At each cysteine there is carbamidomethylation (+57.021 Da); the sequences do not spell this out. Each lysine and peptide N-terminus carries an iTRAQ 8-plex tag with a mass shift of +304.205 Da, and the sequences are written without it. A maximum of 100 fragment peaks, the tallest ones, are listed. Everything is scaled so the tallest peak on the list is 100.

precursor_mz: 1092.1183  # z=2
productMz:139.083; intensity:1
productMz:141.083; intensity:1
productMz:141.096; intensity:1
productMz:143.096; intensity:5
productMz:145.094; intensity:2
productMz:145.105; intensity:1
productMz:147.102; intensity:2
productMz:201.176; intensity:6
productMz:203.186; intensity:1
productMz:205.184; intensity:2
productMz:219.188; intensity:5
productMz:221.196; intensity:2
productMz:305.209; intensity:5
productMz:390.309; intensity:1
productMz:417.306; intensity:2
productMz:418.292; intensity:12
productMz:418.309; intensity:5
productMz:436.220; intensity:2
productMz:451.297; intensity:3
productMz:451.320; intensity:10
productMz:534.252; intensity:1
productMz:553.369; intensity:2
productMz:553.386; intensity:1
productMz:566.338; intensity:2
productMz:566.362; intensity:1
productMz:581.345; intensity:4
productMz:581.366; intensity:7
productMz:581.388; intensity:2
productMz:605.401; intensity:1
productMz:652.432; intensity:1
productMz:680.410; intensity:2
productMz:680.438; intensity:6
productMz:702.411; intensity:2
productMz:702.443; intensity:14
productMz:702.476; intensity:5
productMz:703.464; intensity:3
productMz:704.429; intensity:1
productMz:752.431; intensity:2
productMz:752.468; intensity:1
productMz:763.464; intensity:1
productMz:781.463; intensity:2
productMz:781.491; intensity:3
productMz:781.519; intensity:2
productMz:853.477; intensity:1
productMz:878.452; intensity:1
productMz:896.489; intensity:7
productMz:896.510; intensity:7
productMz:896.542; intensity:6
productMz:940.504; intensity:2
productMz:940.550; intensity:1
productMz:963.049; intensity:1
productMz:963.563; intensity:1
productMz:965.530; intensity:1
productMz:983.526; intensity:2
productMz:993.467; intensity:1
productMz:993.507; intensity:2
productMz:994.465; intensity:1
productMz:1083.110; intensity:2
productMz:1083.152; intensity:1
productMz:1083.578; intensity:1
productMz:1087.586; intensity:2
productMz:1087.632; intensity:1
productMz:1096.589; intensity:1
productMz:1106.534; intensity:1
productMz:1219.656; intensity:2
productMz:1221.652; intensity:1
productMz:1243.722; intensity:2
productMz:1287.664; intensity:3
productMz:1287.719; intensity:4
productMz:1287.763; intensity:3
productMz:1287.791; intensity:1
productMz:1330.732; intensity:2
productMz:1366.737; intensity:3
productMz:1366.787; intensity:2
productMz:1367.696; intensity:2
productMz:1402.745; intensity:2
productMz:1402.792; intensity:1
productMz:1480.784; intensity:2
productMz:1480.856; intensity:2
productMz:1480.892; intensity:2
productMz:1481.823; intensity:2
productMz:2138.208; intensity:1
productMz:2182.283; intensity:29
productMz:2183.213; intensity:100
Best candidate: LYVTN(+0.98)SLFSTWDK (secure, 99%)
Modified residues: deamidation on N5 | Calculated monoisotopic mass: 2182.1771 Da | Error: +20.6 ppm | Matched intensity: 21% | Cleavages seen: 12 of 12 | Precursor neutral mass: 2182.222 Da | Order taken from the database: none
Marked peaks: 390.309 [a1+]; 418.292 [b1+]; 451.320 [y1+]; 553.369 [a2+]; 566.338 [y2+]; 581.366 [b2+]; 652.432 [a3+]; 680.438 [b3+]; 752.431 [y3+]; 763.464 [b4-H2O+]; 781.463 [b4+]; 853.477 [y4+]; 896.510 [b5+]; 940.504 [y5+]; 965.530 [b6-H2O+]; 983.526 [b6+]; 1083.110 [prec-H2O++]; 1083.578 [prec-NH3++]; 1087.586 [y6+]; 1287.664 [y8+]; 1330.732 [b9+]; 1402.745 [y9+]

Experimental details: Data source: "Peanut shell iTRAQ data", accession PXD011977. The sample was sourced from Arachis hypogaea. Experimental condition: run type: fraction series; material: shell; extract: high-pH reversed-phase peptide fraction; itraq channels: mixed treatment conditions. Proteins were digested with trypsin. The data come from TripleTOF 5600.